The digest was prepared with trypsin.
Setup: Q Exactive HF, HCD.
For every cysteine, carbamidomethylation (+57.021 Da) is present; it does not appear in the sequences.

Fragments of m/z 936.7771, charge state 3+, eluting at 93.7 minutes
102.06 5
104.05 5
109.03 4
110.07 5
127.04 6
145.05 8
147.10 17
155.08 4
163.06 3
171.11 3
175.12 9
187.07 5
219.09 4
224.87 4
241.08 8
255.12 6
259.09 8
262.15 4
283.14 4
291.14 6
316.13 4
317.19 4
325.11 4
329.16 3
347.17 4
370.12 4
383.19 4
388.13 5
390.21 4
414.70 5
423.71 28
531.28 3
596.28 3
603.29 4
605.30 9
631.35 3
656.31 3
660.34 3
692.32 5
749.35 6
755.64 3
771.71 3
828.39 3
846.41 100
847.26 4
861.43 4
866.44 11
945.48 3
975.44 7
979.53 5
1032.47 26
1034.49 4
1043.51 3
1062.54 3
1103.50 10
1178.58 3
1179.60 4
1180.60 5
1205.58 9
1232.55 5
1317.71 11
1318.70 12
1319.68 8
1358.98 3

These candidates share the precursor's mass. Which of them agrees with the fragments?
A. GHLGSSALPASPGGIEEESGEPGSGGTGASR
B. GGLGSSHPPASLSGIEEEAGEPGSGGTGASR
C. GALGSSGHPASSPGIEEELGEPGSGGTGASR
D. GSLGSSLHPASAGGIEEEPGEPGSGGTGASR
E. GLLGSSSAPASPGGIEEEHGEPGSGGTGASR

The peptide is GGLGSSHPPASLSGIEEEAGEPGSGGTGASR (B). b and y ion matches: 10 for A, 19 for B, 10 for C, 10 for D and 11 for E.

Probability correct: 99%
Peak annotations: 102.06 is imm. E, 110.07 is imm. H, 155.08 is int PG, 171.11 is int GL, 175.12 is y1, 187.07 is int GE, 241.08 is int EE-H2O, 259.09 is int EE, 262.15 is y2, 347.17 is b8 2+, 370.12 is int EEE-H2O, 388.13 is int EEE, 390.21 is y4, 414.70 is y10-H2O 2+, 423.71 is y10 2+, 531.28 is b12 2+, 596.28 is b7, 603.29 is b14 2+, 605.30 is y7, 692.32 is y8, 749.35 is y9, 828.39 is y10-H2O, 846.41 is y10, 861.43 is b10, 975.44 is y11, 1032.47 is y12, 1043.51 is b12-H2O, 1103.50 is y13, 1205.58 is b14, 1232.55 is y14, 1318.70 is b15